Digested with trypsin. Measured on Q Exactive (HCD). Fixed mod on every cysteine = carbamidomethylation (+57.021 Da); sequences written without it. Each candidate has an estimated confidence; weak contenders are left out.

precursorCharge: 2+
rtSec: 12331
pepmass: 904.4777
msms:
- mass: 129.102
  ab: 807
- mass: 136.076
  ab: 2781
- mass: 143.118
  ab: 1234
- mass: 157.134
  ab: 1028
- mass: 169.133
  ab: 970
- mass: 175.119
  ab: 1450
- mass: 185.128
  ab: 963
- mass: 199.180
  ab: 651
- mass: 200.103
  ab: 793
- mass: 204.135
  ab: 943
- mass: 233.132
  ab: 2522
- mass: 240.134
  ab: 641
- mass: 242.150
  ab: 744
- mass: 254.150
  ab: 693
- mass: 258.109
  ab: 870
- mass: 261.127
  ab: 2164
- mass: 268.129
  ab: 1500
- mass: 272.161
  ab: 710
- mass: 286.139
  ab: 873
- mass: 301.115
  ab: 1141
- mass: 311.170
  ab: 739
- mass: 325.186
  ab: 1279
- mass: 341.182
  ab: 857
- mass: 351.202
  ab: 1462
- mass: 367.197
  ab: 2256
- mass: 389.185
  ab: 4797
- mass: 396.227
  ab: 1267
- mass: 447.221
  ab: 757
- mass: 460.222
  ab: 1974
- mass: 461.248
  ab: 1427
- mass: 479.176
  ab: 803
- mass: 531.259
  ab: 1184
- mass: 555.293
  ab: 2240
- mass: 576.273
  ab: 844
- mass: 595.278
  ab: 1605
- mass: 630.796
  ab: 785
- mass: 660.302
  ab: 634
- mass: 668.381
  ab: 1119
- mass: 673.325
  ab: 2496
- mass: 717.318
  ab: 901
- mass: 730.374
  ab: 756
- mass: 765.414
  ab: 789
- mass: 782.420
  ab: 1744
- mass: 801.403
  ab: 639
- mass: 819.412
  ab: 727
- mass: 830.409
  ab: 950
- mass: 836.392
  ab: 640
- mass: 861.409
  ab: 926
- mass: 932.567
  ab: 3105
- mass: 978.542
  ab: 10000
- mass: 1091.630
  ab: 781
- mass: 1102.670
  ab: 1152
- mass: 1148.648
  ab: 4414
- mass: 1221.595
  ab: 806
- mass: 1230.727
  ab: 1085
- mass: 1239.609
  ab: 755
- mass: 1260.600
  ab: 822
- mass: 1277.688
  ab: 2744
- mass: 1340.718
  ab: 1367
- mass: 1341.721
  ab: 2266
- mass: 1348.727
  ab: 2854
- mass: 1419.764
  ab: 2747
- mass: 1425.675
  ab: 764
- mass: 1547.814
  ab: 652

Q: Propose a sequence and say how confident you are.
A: M(ox)LQAAEGLPVNLGFFGK, 99%

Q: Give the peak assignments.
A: y1-H2O+ = 129.10; int(QA) = 200.10; y2+ = 204.14; a2+ = 233.13; int(LQ) = 242.15; int(AEG) = 258.11; b2+ = 261.13; int(PVN) = 311.17; b3-CH4SO+ = 325.19; y3+ = 351.20; b3+ = 389.19; b4-CH4SO+ = 396.23; b4+ = 460.22; b5+ = 531.26; y5+ = 555.29; b6+ = 660.30; y6+ = 668.38; b7+ = 717.32; y15-H2O++ = 765.41; y7+ = 782.42; b8+ = 830.41; y9+ = 978.54; y10+ = 1091.63; y11+ = 1148.65; y12+ = 1277.69; y13+ = 1348.73; y14+ = 1419.76; y15+ = 1547.81

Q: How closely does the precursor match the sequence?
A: The m/z calculates to 904.4742, so the error is +3.9 ppm.

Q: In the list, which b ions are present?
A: b2, b3, b4, b5, b6, b7 and b8.